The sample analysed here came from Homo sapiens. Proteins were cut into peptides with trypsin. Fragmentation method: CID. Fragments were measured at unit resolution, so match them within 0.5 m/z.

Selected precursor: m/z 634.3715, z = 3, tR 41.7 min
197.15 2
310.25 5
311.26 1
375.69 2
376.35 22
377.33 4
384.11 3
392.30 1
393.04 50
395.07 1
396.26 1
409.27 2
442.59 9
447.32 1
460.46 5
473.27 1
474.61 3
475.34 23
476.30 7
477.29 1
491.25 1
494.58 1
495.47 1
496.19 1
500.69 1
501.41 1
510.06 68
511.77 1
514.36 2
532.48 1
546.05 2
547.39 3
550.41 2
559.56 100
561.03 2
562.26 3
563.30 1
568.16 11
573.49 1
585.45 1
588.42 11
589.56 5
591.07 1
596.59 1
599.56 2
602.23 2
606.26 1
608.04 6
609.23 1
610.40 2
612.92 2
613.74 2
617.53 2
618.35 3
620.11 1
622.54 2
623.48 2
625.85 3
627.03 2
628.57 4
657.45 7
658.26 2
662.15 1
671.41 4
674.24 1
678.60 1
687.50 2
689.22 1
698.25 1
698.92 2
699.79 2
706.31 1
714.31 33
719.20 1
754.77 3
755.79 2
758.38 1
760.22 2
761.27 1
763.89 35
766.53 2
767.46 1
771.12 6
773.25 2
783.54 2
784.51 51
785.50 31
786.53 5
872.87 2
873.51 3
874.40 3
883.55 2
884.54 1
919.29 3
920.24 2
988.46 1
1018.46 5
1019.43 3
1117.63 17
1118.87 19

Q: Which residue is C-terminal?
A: It is lysine (K).

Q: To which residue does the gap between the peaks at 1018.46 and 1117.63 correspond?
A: Peak-to-peak difference 99.17; matches valine (V), residue mass 99.07.

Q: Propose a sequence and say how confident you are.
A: [TMT6plex]-EDTSEQVVPVLVK[TMT6plex]
Confidence: confident

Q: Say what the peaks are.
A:
* 376.35 = y1
* 475.34 = y2
* 588.42 = y3
* 784.51 = y5
* 393.04 = y5++
* 442.59 = y6++
* 919.29 = b6
* 1018.46 = b7
* 510.06 = b7++
* 1117.63 = b8
* 559.56 = b8++
* 608.04 = b9++
* 657.45 = b10++
* 763.89 = b12++
* 766.53 = y5-H2O
* 714.31 = y11++ or b11++
* 377.33 = y1 isotope
* 476.30 = y2 isotope
* 589.56 = y3 isotope
* 785.50 = y5 isotope
* 920.24 = b6 isotope
* 1019.43 = b7 isotope

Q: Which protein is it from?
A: Multidrug resistance-associated protein 1 (ABCC1, P33527), residues 247 to 259.

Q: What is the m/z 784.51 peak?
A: The peak at m/z 784.51 belongs to y5, i.e. the last 5 residues (PVLVK), charge 1+.

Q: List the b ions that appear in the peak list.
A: b6, b7, b8, b9, b10 and b12.